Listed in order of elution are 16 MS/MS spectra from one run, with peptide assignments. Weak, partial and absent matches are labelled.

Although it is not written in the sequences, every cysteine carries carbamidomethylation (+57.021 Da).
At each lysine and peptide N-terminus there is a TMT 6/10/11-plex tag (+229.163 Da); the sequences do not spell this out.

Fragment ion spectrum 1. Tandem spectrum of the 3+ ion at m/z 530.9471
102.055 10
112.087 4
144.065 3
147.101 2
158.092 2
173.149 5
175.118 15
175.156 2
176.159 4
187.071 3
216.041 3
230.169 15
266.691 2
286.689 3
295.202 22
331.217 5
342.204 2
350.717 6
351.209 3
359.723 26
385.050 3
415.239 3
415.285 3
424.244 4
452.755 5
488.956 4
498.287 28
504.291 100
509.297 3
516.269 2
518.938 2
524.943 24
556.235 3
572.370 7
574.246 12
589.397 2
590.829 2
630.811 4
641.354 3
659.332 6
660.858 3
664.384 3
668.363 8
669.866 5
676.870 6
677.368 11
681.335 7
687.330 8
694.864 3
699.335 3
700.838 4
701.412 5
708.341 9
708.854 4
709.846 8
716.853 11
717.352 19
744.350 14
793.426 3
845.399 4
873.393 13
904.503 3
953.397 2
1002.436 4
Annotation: imm E at 102.055 | imm R-17 at 112.087 | y1-17 at 158.092 | y1 at 175.118 | internal-GE at 187.071 | imm Y(ph) at 216.041 | intact tag at 230.169 | y2^2 at 266.691 | y3-17^2 at 286.689 | y3^2 at 295.202 | b1 at 331.217 | y4-18^2 at 350.717 | y4-17^2 at 351.209 | y4^2 at 359.723 | y5-18^2 at 415.239 | internal-GK at 415.285 | y5^2 at 424.244 | y6^2 at 452.755 | precursor-98^3 at 498.287 | y7^2 at 509.297 | precursor-18^3 at 524.943 | b2-18 at 556.235 | y3-17 at 572.370 | b2 at 574.246 | y3 at 589.397 | y8^2 at 630.811 | a3 at 659.332 | b3 at 687.330 | y4-17 at 701.412 | b8^2 at 708.854 | b4 at 744.350 | a5 at 845.399 | b5 at 873.393 | y6 at 904.503 | b6 at 1002.436
Rank 1: TY[+79.9663]LGEEGKR
Conf.: confident, 99%
Modifications: phosphorylation on Y2; Molecular formula: C61[13C]8H114N15[15N]2O23P; Precursor mass error: -1.6 ppm; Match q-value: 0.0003; Species: Homo sapiens; Measured neutral mass: 1589.819 Da; Order not shown by the fragments: none

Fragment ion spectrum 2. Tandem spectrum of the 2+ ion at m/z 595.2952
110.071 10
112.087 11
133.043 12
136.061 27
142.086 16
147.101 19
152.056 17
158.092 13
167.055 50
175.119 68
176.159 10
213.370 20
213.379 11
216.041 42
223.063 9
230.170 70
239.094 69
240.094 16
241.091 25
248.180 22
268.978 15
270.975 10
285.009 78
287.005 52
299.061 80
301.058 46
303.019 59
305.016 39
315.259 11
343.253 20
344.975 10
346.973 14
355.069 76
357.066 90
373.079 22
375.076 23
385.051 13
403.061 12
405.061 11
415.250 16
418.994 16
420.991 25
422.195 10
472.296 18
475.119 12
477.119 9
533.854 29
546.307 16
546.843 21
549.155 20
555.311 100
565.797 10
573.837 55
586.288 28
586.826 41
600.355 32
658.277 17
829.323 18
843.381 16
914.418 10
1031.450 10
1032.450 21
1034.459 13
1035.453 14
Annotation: imm R-17 at 112.087 | y1-17 at 158.092 | y1 at 175.119 | imm Y(ph) at 216.041 | intact tag at 230.170 | a1 at 315.259 | b1 at 343.253 | b2 at 472.296 | precursor-98^2 at 546.307 | precursor-18^2 at 586.288 | b3 at 600.355 | y6-18 at 829.323 | b4 at 843.381 | b5 at 914.418
Rank 1: IEQY[+79.9663]ATR
Conf.: probable, 90%
Modifications: phosphorylation on Y4; Molecular formula: C46[13C]4H82N12[15N]O18P; Precursor mass error: +1.3 ppm; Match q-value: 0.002; Species: Homo sapiens; Measured neutral mass: 1188.576 Da; Order not shown by the fragments: none

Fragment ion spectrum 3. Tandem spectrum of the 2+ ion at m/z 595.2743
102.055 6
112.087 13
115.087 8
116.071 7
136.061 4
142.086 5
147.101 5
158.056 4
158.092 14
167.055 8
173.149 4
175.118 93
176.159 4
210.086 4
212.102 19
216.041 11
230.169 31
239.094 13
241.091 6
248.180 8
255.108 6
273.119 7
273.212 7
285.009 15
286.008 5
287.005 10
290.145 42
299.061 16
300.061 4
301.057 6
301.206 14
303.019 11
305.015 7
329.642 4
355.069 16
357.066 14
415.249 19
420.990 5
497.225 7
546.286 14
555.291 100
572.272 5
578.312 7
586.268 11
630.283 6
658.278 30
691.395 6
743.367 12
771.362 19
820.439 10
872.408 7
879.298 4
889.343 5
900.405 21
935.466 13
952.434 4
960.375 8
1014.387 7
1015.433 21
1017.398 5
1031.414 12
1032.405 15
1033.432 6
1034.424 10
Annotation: imm E at 102.055 | imm R-17 at 112.087 | y1-17 at 158.092 | y1 at 175.118 | imm Y(ph) at 216.041 | intact tag at 230.169 | y2-17 at 273.119 | a1 at 273.212 | y2 at 290.145 | b1 at 301.206 | b2 at 415.249 | precursor-98^2 at 546.286 | precursor-18^2 at 586.268 | a3 at 630.283 | b3 at 658.278 | a4 at 743.367 | b4 at 771.362 | a5 at 872.408 | y6 at 889.343 | b5 at 900.405 | b6 at 1015.433
Rank 1: ANY[+79.9663]LEDR
Conf.: confident, 99%
Modifications: phosphorylation on Y3; Molecular formula: C45[13C]4H78N12[15N]O19P; Precursor mass error: -3.2 ppm; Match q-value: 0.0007; Species: Homo sapiens; Measured neutral mass: 1188.534 Da; Order not shown by the fragments: none

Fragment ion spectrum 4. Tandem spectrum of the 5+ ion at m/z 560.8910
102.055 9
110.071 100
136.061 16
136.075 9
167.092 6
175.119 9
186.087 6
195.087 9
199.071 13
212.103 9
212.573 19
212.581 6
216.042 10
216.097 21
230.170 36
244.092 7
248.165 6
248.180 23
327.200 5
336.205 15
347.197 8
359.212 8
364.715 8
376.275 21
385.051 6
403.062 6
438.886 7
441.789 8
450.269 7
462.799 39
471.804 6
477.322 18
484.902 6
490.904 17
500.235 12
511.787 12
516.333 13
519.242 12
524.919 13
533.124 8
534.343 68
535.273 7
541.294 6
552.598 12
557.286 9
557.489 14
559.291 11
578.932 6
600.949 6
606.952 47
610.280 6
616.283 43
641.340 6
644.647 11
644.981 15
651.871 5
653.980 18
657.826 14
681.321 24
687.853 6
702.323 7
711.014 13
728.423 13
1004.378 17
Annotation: imm E at 102.055 | imm H at 110.071 | imm Y at 136.075 | internal-HG-28 at 167.092 | internal-GQ at 186.087 | internal-HG at 195.087 | imm Y(ph) at 216.042 | intact tag at 230.170 | y4-18^2 at 327.200 | y4^2 at 336.205 | b1 at 359.212 | y5^2 at 364.715 | y1 at 376.275 | y2 at 477.322 | b8^3 at 500.235 | y3-18 at 516.333 | b9^3 at 519.242 | y3 at 534.343 | precursor-98^5 at 541.294 | precursor-18^5 at 557.286 | precursor-17^5 at 557.489 | b3 at 559.291 | b11^3 at 616.283 | y10^2 at 651.871 | b12^3 at 653.980 | b7^2 at 681.321 | y5 at 728.423 | b6 at 1004.378
Rank 1: EAEY[+79.9663]SDKHGQYLIGHGTK
Conf.: confident, 98%
Modifications: phosphorylation on Y4; Molecular formula: C113[13C]12H194N28[15N]3O39P; Precursor mass error: -0.5 ppm; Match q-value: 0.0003; Species: Homo sapiens; Measured neutral mass: 2799.419 Da; Order not shown by the fragments: A2-E3, Y4-D6, Q10-Y11

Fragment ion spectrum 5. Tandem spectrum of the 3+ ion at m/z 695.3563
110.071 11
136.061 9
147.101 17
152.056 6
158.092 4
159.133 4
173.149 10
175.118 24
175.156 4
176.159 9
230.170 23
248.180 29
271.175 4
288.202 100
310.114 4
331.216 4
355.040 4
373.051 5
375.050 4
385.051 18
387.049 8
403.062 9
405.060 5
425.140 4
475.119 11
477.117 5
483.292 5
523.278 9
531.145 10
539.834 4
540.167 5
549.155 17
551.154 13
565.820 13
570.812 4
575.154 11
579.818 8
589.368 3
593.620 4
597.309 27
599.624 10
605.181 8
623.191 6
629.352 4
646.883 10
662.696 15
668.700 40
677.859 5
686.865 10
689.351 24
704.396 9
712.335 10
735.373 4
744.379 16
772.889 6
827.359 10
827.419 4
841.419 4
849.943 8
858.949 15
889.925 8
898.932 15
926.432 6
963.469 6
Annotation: imm H at 110.071 | y1-17 at 158.092 | y1 at 175.118 | intact tag at 230.170 | y2-17 at 271.175 | y2 at 288.202 | internal-DGH at 310.114 | b1 at 331.216 | internal-DDGH at 425.140 | b4^2 at 523.278 | b5-18^2 at 570.812 | b5^2 at 579.818 | y5 at 597.309 | b6^2 at 629.352 | precursor-98^3 at 662.696 | b7-18^2 at 677.859 | b7^2 at 686.865 | precursor-18^3 at 689.351 | y6 at 712.335 | b8-18^2 at 735.373 | b8^2 at 744.379 | b9^2 at 772.889 | y7 at 827.359 | b10^2 at 841.419 | b11-18^2 at 889.925 | b11^2 at 898.932 | y8 at 926.432
Rank 1: TKY[+79.9663]NLVDDGHDLR
Conf.: confident, 99%
Modifications: phosphorylation on Y3; Molecular formula: C82[13C]8H145N22[15N]2O30P; Precursor mass error: -1.7 ppm; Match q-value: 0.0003; Species: Homo sapiens; Measured neutral mass: 2083.047 Da; Order not shown by the fragments: K2-N4

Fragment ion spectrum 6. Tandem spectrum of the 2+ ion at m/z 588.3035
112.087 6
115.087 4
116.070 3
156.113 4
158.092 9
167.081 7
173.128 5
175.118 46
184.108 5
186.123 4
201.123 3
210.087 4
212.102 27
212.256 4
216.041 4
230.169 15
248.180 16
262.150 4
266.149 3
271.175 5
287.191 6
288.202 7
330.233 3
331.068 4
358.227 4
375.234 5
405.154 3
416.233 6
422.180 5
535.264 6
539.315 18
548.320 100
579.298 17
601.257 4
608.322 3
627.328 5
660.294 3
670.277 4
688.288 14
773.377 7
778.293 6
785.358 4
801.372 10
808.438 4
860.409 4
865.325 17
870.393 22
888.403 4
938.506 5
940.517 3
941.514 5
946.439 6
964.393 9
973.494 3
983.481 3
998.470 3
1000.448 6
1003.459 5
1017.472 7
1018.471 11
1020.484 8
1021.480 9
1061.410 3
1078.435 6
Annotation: imm R-17 at 112.087 | y1-17 at 158.092 | y1 at 175.118 | imm Y(ph) at 216.041 | intact tag at 230.169 | y2-17 at 271.175 | b1 at 287.191 | y2 at 288.202 | a2 at 330.233 | b2 at 358.227 | y3 at 375.234 | precursor-98^2 at 539.315 | precursor-18^2 at 579.298 | b3 at 601.257 | a4 at 660.294 | b4-18 at 670.277 | b4 at 688.288 | a5 at 773.377 | b5 at 801.372 | a6 at 860.409 | b6-18 at 870.393 | b6 at 888.403 | b7-18 at 983.481
Rank 1: GAY[+79.9663]SLSIR
Conf.: confident, 99%
Modifications: phosphorylation on Y3; Molecular formula: C46[13C]4H84N12[15N]O17P; Precursor mass error: -2.2 ppm; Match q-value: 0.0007; Measured neutral mass: 1174.592 Da; Order not shown by the fragments: none

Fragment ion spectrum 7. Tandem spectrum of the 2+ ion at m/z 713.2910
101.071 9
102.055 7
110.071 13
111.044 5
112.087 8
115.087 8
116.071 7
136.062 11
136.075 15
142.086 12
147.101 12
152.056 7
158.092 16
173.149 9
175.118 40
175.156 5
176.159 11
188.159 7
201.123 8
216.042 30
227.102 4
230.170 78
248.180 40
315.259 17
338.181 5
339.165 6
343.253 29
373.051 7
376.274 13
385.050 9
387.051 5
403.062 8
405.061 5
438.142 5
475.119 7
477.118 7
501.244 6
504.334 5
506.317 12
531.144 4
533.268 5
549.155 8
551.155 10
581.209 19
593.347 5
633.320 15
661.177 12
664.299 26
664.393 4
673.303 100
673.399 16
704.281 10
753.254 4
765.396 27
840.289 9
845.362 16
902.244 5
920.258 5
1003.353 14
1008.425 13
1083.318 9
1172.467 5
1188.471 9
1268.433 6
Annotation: imm R-17 at 112.087 | imm Y at 136.075 | y1-17 at 158.092 | y1 at 175.118 | imm Y(ph) at 216.042 | intact tag at 230.170 | a1 at 315.259 | b1 at 343.253 | b2 at 506.317 | b3 at 593.347 | y3 at 661.177 | precursor-98^2 at 664.299 | precursor-18^2 at 704.281 | b5 at 765.396 | y6-18 at 902.244 | y6 at 920.258 | b6 at 1008.425 | y7 at 1083.318
Rank 1: IYSGDY[+79.9663]Y[+79.9663]R
Conf.: probable, 95%
Modifications: phosphorylation on Y6 and phosphorylation on Y7; Molecular formula: C56[13C]4H87N12[15N]O23P2; Precursor mass error: +4.0 ppm; Measured neutral mass: 1424.567 Da; Order not shown by the fragments: G4-D5

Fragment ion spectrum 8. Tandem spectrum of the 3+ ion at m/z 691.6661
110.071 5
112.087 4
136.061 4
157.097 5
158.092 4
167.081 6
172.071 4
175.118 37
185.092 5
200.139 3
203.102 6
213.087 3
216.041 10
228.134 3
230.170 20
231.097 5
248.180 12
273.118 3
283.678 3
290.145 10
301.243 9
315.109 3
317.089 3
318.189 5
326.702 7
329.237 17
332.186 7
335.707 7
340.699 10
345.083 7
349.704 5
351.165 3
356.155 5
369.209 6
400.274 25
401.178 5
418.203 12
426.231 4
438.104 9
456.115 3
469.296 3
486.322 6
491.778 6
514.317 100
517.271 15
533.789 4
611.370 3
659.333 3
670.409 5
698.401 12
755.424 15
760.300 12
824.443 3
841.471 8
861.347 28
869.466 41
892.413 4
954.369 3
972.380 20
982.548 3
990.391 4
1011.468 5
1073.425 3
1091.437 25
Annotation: imm R-17 at 112.087 | internal-PS-28 at 157.097 | y1-17 at 158.092 | internal-PS-18 at 167.081 | internal-GN at 172.071 | y1 at 175.118 | internal-PS at 185.092 | internal-NL-28 at 200.139 | internal-TE-28 at 203.102 | internal-TE-18 at 213.087 | imm Y(ph) at 216.041 | internal-NL at 228.134 | intact tag at 230.170 | internal-TE at 231.097 | y2-17 at 273.118 | y2 at 290.145 | a1 at 301.243 | internal-TY[+79.9663]-28 at 317.089 | b1 at 329.237 | internal-TY[+79.9663] at 345.083 | internal-NPSG at 356.155 | b2 at 400.274 | y3-17 at 401.178 | y3 at 418.203 | a3 at 486.322 | b3 at 514.317 | y4 at 517.271 | b4 at 611.370 | a5 at 670.409 | b5 at 698.401 | b6 at 755.424 | y5 at 760.300 | a7 at 841.471 | y6 at 861.347 | b7 at 869.466 | y7-18 at 972.380 | b8 at 982.548 | y7 at 990.391 | y8-18 at 1073.425 | y8 at 1091.437
Rank 1: VANPSGNLTETY[+79.9663]VQDR
Conf.: confident, 99%
Modifications: phosphorylation on Y12; Molecular formula: C82[13C]4H139N23[15N]O33P; Precursor mass error: -0.7 ppm; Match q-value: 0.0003; Species: Homo sapiens; Measured neutral mass: 2071.976 Da; Order not shown by the fragments: none

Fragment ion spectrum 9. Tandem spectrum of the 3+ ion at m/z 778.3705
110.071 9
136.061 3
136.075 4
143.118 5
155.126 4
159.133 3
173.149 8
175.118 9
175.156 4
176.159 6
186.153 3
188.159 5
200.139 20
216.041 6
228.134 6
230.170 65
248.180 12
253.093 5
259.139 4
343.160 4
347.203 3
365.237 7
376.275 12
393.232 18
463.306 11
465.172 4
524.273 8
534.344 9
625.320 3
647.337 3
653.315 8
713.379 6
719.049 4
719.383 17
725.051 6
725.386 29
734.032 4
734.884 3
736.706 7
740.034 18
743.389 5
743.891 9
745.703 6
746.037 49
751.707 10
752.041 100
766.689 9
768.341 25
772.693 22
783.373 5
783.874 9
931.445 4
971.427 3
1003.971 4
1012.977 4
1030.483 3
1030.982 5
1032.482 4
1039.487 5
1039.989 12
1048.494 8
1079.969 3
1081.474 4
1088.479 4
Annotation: imm Y at 136.075 | imm Y(ph) at 216.041 | intact tag at 230.170 | a1 at 365.237 | y1 at 376.275 | b1 at 393.232 | y2 at 463.306 | b2 at 524.273 | y3 at 534.344 | a3 at 625.320 | b3 at 653.315 | precursor-98^3 at 745.703 | b4 at 768.341 | precursor-17^3 at 772.693 | y8^2 at 783.373 | y8^2 isotope at 783.874
Rank 1: YMEDSTY[+79.9663]Y[+79.9663]KASK
Conf.: likely, 75%
Other possibilities: another sequence or form (unlikely, 25%)
Measured neutral mass: 2332.090 Da

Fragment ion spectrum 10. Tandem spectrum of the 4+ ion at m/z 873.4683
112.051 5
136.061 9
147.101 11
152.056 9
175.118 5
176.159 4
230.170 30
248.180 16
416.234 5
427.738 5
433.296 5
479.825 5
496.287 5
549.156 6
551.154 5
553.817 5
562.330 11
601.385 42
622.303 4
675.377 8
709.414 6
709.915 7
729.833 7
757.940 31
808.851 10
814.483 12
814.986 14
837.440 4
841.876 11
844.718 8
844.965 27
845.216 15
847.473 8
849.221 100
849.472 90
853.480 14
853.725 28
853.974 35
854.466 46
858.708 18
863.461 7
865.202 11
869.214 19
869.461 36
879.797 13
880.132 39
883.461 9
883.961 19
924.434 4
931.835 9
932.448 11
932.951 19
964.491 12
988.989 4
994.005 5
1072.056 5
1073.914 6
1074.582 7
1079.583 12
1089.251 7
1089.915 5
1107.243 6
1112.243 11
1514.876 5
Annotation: intact tag at 230.170 | b6^2 at 427.738 | y2 at 433.296 | y5^2 at 479.825 | internal-LRPE at 496.287 | b8-17^2 at 553.817 | b8^2 at 562.330 | y4 at 601.385 | b10^2 at 675.377 | y9^2 at 709.414 | y9^2 isotope at 709.915 | y10^2 at 757.940 | y11^2 at 814.483 | y11^2 isotope at 814.986 | b6-17 at 837.440 | b6 at 854.466 | precursor-17^4 at 869.214 | precursor-17^4 isotope at 869.461 | y19^3 at 879.797 | y19^3 isotope at 880.132 | b14^2 at 932.448 | b14^2 isotope at 932.951 | b15^2 at 988.989 | y10 at 1514.876
Rank 1: QAGRPDLRPEGVY[+79.9663]DIPPTCTKPAGK
Conf.: probable, 90%
Modifications: phosphorylation on Y13; Molecular formula: C142[13C]12H252N38[15N]3O46PS; Precursor mass error: +0.8 ppm; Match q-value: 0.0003; Species: Homo sapiens; Measured neutral mass: 3489.844 Da; Order not shown by the fragments: Q1-D6, L7-R8, P9-E10, G11-D14, P17-T20, P22-A23, G24-K25

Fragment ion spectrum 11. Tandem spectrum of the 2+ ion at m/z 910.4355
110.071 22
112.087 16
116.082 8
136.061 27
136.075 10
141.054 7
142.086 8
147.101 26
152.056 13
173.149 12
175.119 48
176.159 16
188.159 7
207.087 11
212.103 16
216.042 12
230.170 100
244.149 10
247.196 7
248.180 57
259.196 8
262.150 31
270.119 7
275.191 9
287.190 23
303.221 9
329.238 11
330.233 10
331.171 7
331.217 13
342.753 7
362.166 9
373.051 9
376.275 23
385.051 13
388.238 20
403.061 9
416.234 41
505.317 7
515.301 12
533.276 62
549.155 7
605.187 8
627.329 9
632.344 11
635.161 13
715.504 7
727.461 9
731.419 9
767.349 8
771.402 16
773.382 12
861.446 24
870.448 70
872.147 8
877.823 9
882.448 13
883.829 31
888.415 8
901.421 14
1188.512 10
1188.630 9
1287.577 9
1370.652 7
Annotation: imm Y at 136.075 | imm Y(ph) at 216.042 | intact tag at 230.170 | a1 at 303.221 | b1 at 331.217 | y1 at 376.275 | y2 at 505.317 | b3 at 533.276 | b4 at 632.344 | precursor-98^2 at 861.446 | precursor-18^2 at 901.421 | y7 at 1188.512 | y8 at 1287.577
Rank 1: TSDVGGY[+79.9663]YYEK
Conf.: possible, 45%
Other possibilities: TSDVGGYYY[+79.9663]EK (unlikely, 25%); TSDVGGYY[+79.9663]YEK (unlikely, 20%)
Species: Homo sapiens; Measured neutral mass: 1818.856 Da

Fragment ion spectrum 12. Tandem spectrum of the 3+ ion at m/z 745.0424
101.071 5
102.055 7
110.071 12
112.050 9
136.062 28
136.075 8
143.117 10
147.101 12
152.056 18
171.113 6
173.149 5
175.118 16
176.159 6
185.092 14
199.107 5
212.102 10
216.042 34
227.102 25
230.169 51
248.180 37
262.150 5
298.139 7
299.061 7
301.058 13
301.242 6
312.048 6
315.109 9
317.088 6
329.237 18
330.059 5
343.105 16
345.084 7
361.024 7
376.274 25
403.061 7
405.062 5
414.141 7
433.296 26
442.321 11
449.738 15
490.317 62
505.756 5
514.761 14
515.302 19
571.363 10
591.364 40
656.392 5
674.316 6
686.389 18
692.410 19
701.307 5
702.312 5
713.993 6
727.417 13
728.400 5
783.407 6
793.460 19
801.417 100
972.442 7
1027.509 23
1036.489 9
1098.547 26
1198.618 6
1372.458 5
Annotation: imm E at 102.055 | imm Y at 136.075 | internal-AV-28 at 143.117 | internal-AV at 171.113 | internal-PE-28 at 199.107 | imm Y(ph) at 216.042 | internal-PE at 227.102 | intact tag at 230.169 | internal-PEA at 298.139 | a1 at 301.242 | internal-VY[+79.9663]-28 at 315.109 | internal-Y[+79.9663]T-28 at 317.088 | b1 at 329.237 | internal-VY[+79.9663] at 343.105 | internal-Y[+79.9663]T at 345.084 | y1 at 376.274 | internal-AVY[+79.9663] at 414.141 | y2 at 433.296 | b2 at 442.321 | y3 at 490.317 | b3 at 571.363 | y4 at 591.364 | b4 at 686.389 | y5 at 692.410 | b5-18 at 783.407 | y6 at 793.460 | b5 at 801.417 | b7 at 1027.509 | y7 at 1036.489 | b8 at 1098.547
Rank 1: VIEDDPEAVY[+79.9663]TTTGGK
Conf.: confident, 99%
Modifications: phosphorylation on Y10; Molecular formula: C89[13C]8H156N19[15N]2O36P; Precursor mass error: +3.8 ppm; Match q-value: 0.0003; Species: Homo sapiens; Measured neutral mass: 2232.105 Da; Order not shown by the fragments: P6-E7

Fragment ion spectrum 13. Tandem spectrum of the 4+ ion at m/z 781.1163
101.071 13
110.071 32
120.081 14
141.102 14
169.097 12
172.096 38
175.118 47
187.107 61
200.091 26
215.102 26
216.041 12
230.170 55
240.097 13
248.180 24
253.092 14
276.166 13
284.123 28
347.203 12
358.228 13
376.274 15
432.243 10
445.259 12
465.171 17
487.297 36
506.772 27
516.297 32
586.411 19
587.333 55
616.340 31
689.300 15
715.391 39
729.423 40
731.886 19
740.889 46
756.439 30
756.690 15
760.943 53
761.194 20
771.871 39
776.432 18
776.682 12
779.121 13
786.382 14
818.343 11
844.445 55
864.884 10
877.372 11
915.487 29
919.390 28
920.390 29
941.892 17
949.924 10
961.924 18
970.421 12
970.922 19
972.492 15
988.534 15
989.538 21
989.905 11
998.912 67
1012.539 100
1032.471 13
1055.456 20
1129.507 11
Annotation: imm Q at 101.071 | imm H at 110.071 | internal-PA-28 at 141.102 | internal-PA at 169.097 | y1 at 175.118 | imm Y(ph) at 216.041 | intact tag at 230.170 | internal-PAD at 284.123 | y4 at 487.297 | y9^2 at 506.772 | b3 at 516.297 | b4 at 587.333 | y5 at 616.340 | b5 at 715.391 | y6 at 729.423 | b13^2 at 877.372 | y8 at 915.487 | b14^2 at 941.892 | b7 at 972.492 | b15-18^2 at 989.905 | b15^2 at 998.912 | y9 at 1012.539 | b16^2 at 1055.456
Rank 1: ANTAQEQQY[+79.9663]GSHEENLPADLEALQR
Conf.: confident, 98%
Modifications: phosphorylation on Y9; Molecular formula: C125[13C]4H203N37[15N]O50P; Precursor mass error: +0.3 ppm; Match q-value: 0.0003; Species: Homo sapiens; Measured neutral mass: 3120.436 Da; Order not shown by the fragments: A1-T3, E6-Q7, Q8-E13, A18-D19, A22-Q24

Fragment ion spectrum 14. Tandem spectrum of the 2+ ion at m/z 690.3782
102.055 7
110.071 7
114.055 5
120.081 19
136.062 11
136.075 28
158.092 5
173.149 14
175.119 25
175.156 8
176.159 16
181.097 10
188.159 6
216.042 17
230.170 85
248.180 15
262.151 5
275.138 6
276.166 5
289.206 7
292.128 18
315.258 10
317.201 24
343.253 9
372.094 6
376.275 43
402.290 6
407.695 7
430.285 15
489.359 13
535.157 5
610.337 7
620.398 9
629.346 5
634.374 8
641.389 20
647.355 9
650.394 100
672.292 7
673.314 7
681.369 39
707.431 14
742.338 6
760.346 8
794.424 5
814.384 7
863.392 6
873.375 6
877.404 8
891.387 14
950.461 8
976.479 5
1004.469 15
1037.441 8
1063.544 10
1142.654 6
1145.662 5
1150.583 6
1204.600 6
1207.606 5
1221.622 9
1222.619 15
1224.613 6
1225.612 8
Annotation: imm Y at 136.075 | imm Y(ph) at 216.042 | intact tag at 230.170 | a1 at 289.206 | b1 at 317.201 | y1 at 376.275 | a2 at 402.290 | b2 at 430.285 | y2 at 489.359 | y3 at 620.398 | precursor-98^2 at 641.389 | b3 at 673.314 | precursor-18^2 at 681.369 | y4 at 707.431 | b4-18 at 742.338 | b4 at 760.346 | a5 at 863.392 | b5-18 at 873.375 | b5 at 891.387 | y5 at 950.461 | a6 at 976.479 | b6 at 1004.469 | y6 at 1063.544
Rank 1: SLY[+79.9663]SMIK
Conf.: probable, 90%
Modifications: phosphorylation on Y3; Molecular formula: C54[13C]8H105N10[15N]2O18PS; Precursor mass error: +5.9 ppm; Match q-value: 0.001; Measured neutral mass: 1378.742 Da; Order not shown by the fragments: none

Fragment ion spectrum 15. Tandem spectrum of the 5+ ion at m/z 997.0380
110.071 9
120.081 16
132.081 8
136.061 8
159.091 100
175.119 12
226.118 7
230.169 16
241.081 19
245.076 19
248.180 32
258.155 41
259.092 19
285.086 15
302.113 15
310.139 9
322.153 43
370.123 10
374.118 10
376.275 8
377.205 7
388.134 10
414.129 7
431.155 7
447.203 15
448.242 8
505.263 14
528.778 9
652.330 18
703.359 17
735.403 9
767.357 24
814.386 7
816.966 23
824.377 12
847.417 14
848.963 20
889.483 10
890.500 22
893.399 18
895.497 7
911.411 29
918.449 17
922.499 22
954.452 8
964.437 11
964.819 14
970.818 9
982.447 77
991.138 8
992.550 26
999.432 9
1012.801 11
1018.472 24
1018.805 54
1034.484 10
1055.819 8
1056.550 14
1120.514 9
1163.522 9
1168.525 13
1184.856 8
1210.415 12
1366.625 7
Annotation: imm H at 110.071 | imm F at 120.081 | imm W at 159.091 | y1 at 175.119 | intact tag at 230.169 | internal-EE-18 at 241.081 | internal-DE at 245.076 | y2-64 at 258.155 | internal-EE at 259.092 | internal-WD at 302.113 | internal-PPD at 310.139 | y2 at 322.153 | internal-EEE-18 at 370.123 | internal-DEE at 374.118 | b1 at 377.205 | internal-EEE at 388.134 | internal-WDE at 431.155 | b2 at 448.242 | b3 at 505.263 | y10^2 at 528.778 | b4 at 652.330 | b5-64 at 703.359 | b5 at 767.357 | y14-64^2 at 816.966 | b6 at 824.377 | b7-64 at 847.417 | y14^2 at 848.963 | y15-64^2 at 890.500 | b7-18 at 893.399 | y9-64 at 895.497 | b7 at 911.411 | b8-64 at 918.449 | y15^2 at 922.499 | a8 at 954.452 | b8-18 at 964.437 | b8 at 982.447 | y10-64 at 992.550 | y24^3 at 1018.472 | y24^3 isotope at 1018.805 | y10 at 1056.550 | b9 at 1168.525
Rank 1: M[+15.9949]AGFDGSAWDEEEEEPPDHQYY[+79.9663]NDFPGKEPPLGGVVDM[+15.9949]R
Conf.: possible, 45%
Other possibilities: M[+15.9949]AGFDGSAWDEEEEEPPDHQY[+79.9663]YNDFPGKEPPLGGVVDM[+15.9949]R (possible, 45%)
Species: Homo sapiens; Measured neutral mass: 4980.154 Da

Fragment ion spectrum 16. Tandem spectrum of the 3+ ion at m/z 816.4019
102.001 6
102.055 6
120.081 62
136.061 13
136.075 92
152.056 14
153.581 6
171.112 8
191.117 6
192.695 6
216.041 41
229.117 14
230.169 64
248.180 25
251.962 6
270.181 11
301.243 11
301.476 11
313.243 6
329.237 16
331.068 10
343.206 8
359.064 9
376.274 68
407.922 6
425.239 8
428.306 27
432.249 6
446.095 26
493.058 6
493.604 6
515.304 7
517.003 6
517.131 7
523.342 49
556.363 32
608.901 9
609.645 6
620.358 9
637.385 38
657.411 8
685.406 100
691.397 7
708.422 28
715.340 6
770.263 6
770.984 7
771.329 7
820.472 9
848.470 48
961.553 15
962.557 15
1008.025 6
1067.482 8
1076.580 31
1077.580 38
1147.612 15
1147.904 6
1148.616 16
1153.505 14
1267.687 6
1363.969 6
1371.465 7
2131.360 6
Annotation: imm E at 102.055 | imm F at 120.081 | imm Y at 136.075 | imm Y(ph) at 216.041 | internal-ID at 229.117 | intact tag at 230.169 | a1 at 301.243 | b1 at 329.237 | internal-DY[+79.9663]-28 at 331.068 | internal-DY[+79.9663] at 359.064 | y1 at 376.274 | b2 at 428.306 | internal-SDY[+79.9663] at 446.095 | internal-SDY[+79.9663]A at 517.131 | y2 at 523.342 | b3 at 556.363 | y3-17 at 620.358 | y3 at 637.385 | a4 at 657.411 | b4 at 685.406 | y4-17 at 691.397 | y4 at 708.422 | a5 at 820.472 | b5 at 848.470 | b6 at 961.553 | b6 isotope at 962.557 | b7 at 1076.580 | b7 isotope at 1077.580 | b8 at 1147.612 | b8 isotope at 1148.616 | y7 at 1153.505
Rank 1: VVQEYIDAFSDY[+79.9663]ANFK
Conf.: confident, 98%
Modifications: phosphorylation on Y12; Molecular formula: C105[13C]8H166N21[15N]2O35P; Precursor mass error: -1.0 ppm; Species: Homo sapiens; Measured neutral mass: 2446.184 Da; Order not shown by the fragments: S10-Y12

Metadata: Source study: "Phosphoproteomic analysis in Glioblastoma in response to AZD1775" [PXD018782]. Sample from Homo sapiens. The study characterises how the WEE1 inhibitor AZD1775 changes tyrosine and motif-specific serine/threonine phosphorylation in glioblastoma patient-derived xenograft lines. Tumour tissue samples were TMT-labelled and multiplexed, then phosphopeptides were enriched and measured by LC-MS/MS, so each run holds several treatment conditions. Experimental condition: strain: patient-derived xenograft line GBM12; material: glioblastoma xenograft tumour tissue; health: glioblastoma; method: TMT10plex labelling. Proteins were digested with trypsin. MS/MS fragmentation: HCD.